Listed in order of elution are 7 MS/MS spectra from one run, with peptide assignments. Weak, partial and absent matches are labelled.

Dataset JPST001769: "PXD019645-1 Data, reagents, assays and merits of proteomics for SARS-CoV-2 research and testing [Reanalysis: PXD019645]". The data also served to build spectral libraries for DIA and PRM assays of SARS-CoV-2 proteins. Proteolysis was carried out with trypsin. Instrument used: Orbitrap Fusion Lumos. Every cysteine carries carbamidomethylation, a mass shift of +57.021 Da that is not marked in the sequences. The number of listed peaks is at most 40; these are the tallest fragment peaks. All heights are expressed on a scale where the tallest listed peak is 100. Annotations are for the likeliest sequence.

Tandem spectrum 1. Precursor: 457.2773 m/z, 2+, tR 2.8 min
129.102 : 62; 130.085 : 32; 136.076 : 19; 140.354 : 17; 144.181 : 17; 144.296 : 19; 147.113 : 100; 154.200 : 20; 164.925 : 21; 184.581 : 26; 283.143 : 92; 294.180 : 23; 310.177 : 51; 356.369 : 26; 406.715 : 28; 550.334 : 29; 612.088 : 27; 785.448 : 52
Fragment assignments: none made
Top hit: no peptide assigned

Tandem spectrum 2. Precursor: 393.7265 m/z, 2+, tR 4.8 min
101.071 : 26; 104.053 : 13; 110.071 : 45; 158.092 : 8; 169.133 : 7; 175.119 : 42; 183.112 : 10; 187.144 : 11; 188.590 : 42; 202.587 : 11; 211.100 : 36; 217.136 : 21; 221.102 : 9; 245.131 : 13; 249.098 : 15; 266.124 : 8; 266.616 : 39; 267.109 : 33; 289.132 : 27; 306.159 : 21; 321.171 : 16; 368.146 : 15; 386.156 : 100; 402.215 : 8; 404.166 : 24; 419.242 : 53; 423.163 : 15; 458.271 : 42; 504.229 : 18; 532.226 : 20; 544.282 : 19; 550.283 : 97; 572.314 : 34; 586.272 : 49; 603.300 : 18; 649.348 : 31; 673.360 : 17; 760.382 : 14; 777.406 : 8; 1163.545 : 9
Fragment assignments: 175.119 y1+ +R; 458.271 y4+ +PVS; 572.314 y5+ +N; 673.360 y6+ +T; 158.092 y1-NH3+; 187.144 a2+
Top hit: LTNPVSR (0.90)
Calculated mass: 785.4396 Da
Matched intensity: 15%
Backbone bonds with an ion: 4 of 6
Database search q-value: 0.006

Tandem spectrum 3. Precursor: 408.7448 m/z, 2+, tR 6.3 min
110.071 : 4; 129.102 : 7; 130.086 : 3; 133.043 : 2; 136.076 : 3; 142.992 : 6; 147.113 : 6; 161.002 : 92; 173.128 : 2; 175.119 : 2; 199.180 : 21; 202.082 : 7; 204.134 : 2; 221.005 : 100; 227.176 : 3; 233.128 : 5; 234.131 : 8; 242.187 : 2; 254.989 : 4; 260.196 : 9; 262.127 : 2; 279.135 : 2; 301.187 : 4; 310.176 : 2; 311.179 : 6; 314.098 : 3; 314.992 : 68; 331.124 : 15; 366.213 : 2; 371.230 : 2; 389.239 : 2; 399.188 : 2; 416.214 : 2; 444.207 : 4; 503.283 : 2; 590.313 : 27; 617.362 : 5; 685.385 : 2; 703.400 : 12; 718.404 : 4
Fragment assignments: 147.113 y1+ +K; 260.196 y2+ +L; 389.239 y3+ +E; 503.283 y4+ +N; 590.313 y5+ +S; 703.400 y6+ +L; 227.176 b2+ +LL; 129.102 y1-H2O+; 130.086 y1-NH3+; 242.187 y2-H2O+; 371.230 y3-H2O+; 685.385 y6-H2O+; 199.180 a2+
Top hit: LLSNELK (0.95)
Calculated mass: 815.4753 Da
Matched intensity: 22%
Backbone bonds with an ion: 6 of 6
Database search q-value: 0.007

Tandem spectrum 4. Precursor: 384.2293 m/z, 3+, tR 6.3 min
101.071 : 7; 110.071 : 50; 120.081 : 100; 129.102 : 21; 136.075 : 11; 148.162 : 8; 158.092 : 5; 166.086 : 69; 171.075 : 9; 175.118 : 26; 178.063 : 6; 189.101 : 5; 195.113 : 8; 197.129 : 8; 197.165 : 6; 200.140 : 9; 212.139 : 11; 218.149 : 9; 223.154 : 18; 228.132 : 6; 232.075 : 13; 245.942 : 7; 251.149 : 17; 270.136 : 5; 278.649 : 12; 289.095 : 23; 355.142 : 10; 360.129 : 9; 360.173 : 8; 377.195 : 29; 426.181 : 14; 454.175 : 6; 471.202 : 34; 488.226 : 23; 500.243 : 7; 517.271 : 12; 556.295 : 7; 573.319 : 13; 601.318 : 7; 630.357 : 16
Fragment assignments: none made
Top hit: no confident match

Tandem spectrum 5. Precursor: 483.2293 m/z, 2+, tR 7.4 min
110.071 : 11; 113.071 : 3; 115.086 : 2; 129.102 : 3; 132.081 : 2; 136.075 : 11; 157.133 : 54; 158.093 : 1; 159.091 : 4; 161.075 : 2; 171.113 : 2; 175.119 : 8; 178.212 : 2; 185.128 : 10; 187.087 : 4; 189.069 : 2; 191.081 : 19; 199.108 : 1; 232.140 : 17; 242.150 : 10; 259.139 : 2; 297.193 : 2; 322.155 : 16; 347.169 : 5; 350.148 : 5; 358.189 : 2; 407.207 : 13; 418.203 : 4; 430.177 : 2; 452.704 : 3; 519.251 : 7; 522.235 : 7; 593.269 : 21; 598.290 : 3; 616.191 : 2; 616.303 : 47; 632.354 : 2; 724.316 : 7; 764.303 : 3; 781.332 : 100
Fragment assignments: 175.119 y1+ +R; 407.207 y3+ +MT; 522.235 y4+ +D; 593.269 y5+ +A; 724.316 y6+ +M; 781.332 y7+ +G; 185.128 b2+ +AI; 242.150 b3+ +G; 158.093 y1-NH3+; 259.139 y2-NH3+; 764.303 y7-NH3+; 157.133 a2+; 161.075 int(GM-CO); 171.113 int(IG); 189.069 int(GM)
Top hit: AIGMADMTR (0.95)
Calculated mass: 964.4470 Da
Matched intensity: 58%
Backbone bonds with an ion: 6 of 8
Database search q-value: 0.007

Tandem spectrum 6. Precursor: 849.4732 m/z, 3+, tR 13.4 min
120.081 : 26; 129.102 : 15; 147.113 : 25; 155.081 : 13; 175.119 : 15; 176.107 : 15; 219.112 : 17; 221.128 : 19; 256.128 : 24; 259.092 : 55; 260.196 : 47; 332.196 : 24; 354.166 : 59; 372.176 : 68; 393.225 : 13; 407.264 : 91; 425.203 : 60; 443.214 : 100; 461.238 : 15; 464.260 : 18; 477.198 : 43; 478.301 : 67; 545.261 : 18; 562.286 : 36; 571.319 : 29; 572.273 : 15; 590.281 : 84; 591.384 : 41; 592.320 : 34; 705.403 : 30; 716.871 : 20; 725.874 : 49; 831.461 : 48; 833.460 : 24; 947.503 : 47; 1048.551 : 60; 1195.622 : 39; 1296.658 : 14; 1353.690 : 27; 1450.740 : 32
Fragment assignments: none made
Top hit: not identified

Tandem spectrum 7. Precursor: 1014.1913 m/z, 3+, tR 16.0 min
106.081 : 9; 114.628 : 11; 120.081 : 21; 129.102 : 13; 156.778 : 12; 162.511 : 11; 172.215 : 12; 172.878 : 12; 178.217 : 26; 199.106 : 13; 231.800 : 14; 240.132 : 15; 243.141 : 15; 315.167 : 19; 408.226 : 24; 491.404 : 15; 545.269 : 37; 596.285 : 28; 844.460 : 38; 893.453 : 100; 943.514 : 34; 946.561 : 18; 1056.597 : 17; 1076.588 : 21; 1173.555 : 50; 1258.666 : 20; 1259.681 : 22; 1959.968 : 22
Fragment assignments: none made
Top hit: none found